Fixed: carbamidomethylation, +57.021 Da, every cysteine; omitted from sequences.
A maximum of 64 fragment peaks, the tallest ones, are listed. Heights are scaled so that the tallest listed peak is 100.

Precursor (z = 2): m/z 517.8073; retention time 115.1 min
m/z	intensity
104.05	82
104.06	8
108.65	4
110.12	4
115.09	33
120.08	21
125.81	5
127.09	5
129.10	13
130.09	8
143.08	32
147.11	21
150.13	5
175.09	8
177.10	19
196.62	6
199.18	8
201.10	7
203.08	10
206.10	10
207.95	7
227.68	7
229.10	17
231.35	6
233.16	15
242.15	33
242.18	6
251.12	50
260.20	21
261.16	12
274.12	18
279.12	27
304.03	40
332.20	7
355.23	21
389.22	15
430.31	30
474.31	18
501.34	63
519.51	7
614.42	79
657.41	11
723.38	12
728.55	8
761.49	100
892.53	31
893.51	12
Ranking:
- AAMFLAGLLK [0.99]
Chemical formula: C49H83N11O11S
Calculated mass: 1033.5994 Da
Precursor error: +0.6 ppm
Matched intensity: 76%
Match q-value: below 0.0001
Species: Helicobacter cinaedi
Neutral mass: 1033.600 Da
Matched peaks: {"147.11": "y1 +K", "260.20": "y2 +L", "430.31": "y4 +GL", "501.34": "y5 +A", "614.42": "y6 +L", "761.49": "y7 +F", "892.53": "y8 +M", "143.08": "b2 +AA", "274.12": "b3 +M", "129.10": "y1-H2O", "130.09": "y1-NH3", "115.09": "a2", "175.09": "int(AM-CO)", "203.08": "int(AM)", "233.16": "int(FL-CO)", "242.15": "int(LAG)", "251.12": "int(MF-CO)", "261.16": "int(FL)", "279.12": "int(MF)", "332.20": "int(FLA)", "355.23": "int(LAGL)", "389.22": "int(FLAG)", "104.05": "imm. M", "120.08": "imm. F"}

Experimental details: The sample material stems from Helicobacter cinaedi CCUG 18818 = ATCC BAA-847. Sample details: strain: ATCC BAA-847. Digestion: trypsin. Acquisition instrument: Q Exactive HF.